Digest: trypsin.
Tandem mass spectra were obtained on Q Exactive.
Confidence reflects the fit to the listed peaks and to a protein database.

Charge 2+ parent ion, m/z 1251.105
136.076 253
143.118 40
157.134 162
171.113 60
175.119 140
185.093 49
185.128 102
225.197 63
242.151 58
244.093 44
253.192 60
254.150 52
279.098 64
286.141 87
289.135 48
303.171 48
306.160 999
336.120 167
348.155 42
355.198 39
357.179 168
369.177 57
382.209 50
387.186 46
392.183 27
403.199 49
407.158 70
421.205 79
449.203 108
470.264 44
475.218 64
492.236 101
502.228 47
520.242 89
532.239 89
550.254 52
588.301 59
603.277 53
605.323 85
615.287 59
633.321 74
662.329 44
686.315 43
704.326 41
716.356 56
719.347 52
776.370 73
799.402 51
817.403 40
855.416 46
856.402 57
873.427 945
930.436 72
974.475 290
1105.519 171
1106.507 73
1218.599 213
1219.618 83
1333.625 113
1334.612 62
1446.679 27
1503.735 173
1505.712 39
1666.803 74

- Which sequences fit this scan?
  AIYDGLTTYGLDLMTPGGGIADMR
Probability: 0.99
Next best: -

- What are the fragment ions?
  175.119,y_1
306.160,y_2
662.329,y_6
719.347,y_7
776.370,y_8
873.427,y_9
974.475,y_10
1105.519,y_11
1218.599,y_12
1333.625,y_13
1503.735,y_15
1666.803,y_16
185.128,b_2
520.242,b_5
633.321,b_6
289.135,y_2-NH3
855.416,y_9-H2O
856.402,y_9-NH3
502.228,b_5-H2O
716.356,b_7-H2O
817.403,b_8-H2O
157.134,a_2
143.118,internal GL-CO
171.113,internal GL
242.151,internal GIA
279.098,internal YD
286.141,internal DGL
336.120,internal YDG
357.179,internal GIAD
382.209,internal PGGGI
387.186,internal DGLT
392.183,internal IYD
449.203,internal IYDG
136.076,Y immonium

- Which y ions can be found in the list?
  y1, y2, y6, y7, y8, y9, y10, y11, y12, y13, y15 and y16.

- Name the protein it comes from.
  T-complex protein 1 subunit beta (NCU02207, Q7S465), residues 465 to 488.